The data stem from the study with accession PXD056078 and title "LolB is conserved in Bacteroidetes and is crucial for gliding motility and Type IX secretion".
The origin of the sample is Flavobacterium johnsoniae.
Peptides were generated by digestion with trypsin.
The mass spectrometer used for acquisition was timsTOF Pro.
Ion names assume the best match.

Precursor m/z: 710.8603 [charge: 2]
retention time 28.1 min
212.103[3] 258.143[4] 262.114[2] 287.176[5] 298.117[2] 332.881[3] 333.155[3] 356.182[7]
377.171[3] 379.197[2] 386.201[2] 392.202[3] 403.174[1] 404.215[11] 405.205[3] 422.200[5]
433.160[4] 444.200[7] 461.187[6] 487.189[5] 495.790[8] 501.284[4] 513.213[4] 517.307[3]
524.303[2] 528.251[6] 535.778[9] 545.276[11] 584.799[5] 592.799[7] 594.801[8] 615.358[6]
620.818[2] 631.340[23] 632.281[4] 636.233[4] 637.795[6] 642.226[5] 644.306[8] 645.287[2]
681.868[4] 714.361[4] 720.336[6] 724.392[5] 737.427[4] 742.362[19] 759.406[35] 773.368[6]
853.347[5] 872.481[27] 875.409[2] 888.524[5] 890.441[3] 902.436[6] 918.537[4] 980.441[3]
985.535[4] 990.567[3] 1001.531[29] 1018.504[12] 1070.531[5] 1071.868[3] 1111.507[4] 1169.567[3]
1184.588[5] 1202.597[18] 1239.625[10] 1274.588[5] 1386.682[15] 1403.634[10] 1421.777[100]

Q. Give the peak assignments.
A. 404.22 y_3, 517.31 y_4, 631.34 y_5, 759.41 y_6, 872.48 y_7, 1001.53 y_8, 1202.60 y_10, 333.16 b_3, 1274.59 b_11, 258.14 y_2-18, 386.20 y_3-18, 742.36 y_6-17, 1070.53 y_9-18, 535.78 y_9-18^2, 1184.59 y_10-18, 592.80 y_10-18^2, 644.31 b_6-18, 645.29 b_6-17

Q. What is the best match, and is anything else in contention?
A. AFNSELQNIQEK
Match confidence: very high, 99%
Competing matches: none

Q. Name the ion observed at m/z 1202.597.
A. The signal at m/z 1202.597 corresponds to y_10, namely the last 10 residues (NSELQNIQEK), charge 1+.

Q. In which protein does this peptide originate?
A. Uncharacterized protein (Fjoh_3030, A5FFH0), residues 221 to 232.